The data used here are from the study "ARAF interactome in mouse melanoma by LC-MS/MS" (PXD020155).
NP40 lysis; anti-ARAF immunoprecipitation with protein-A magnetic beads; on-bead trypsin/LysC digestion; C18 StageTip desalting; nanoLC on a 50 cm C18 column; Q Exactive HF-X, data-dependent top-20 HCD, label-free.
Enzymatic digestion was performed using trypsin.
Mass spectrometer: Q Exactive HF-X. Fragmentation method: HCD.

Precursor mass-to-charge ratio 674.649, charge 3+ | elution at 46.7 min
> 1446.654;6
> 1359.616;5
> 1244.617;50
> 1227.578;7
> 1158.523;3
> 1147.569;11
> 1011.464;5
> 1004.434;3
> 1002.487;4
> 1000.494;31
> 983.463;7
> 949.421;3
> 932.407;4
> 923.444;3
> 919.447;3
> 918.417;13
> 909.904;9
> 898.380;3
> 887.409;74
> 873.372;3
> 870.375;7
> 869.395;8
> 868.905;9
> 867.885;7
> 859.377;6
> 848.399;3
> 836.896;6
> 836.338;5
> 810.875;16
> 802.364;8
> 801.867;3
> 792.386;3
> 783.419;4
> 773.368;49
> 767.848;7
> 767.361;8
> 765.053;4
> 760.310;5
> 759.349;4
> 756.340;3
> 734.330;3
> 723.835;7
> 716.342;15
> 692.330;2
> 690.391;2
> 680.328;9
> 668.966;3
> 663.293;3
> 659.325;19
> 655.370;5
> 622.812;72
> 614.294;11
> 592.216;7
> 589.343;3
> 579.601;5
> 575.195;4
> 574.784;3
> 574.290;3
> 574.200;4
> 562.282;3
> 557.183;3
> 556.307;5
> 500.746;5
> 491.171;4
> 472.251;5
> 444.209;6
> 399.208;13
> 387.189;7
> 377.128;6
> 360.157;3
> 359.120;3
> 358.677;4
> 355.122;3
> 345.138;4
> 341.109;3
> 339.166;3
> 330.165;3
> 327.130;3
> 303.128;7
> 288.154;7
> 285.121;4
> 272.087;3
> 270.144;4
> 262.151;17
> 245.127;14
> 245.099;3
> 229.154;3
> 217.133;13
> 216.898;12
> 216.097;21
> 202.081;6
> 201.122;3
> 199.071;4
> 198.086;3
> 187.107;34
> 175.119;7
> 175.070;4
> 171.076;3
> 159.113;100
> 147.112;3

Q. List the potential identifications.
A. SVTNSSSDPFLNGGPYHSR
Confidence: confident

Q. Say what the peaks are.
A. 159.113 [a2] | 175.070 [int. SS] | 175.119 [y1] | 187.107 [b2] | 198.086 [int. TN-H2O] | 201.122 [int. VT] | 202.081 [int. NS] | 216.097 [int. TN] | 245.127 [y2-NH3] | 262.151 [y2] | 270.144 [b3-H2O] | 285.121 [int. TNS-H2O] | 288.154 [b3] | 303.128 [int. TNS] | 330.165 [y5++] | 358.677 [y6++] | 360.157 [int. DPF] | 377.128 [int. SSSD] | 387.189 [y7++] | 399.208 [y3] | 444.209 [y8++] | 472.251 [int. PFLN] | 500.746 [y9++] | 562.282 [y4] | 574.290 [y10++] | 614.294 [y11-NH3++] | 622.812 [y11++] | 659.325 [y5] | 663.293 [b7] | 668.966 [precursor-NH3+++] | 680.328 [y12++] | 716.342 [y6] | 723.835 [y13++] | 756.340 [y7-NH3] | 760.310 [b8-H2O] | 767.361 [y14++] | 773.368 [y7] | 801.867 [y15-H2O++] | 802.364 [y15-NH3++] | 810.875 [y15++] | 859.377 [y16-NH3++] | 867.885 [y16++] | 869.395 [y8-H2O] | 870.375 [y8-NH3] | 887.409 [y8] | 909.904 [y17-NH3++] | 918.417 [y17++] | 983.463 [y9-NH3] | 1000.494 [y9] | 1004.434 [b10-H2O] | 1011.464 [precursor++] | 1147.569 [y10] | 1227.578 [y11-NH3] | 1244.617 [y11] | 1446.654 [y13]

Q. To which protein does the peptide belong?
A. WW domain-containing transcription regulator protein 1 (Wwtr1, Q9EPK5), residues 285 to 303.

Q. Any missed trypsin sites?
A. The peptide contains none.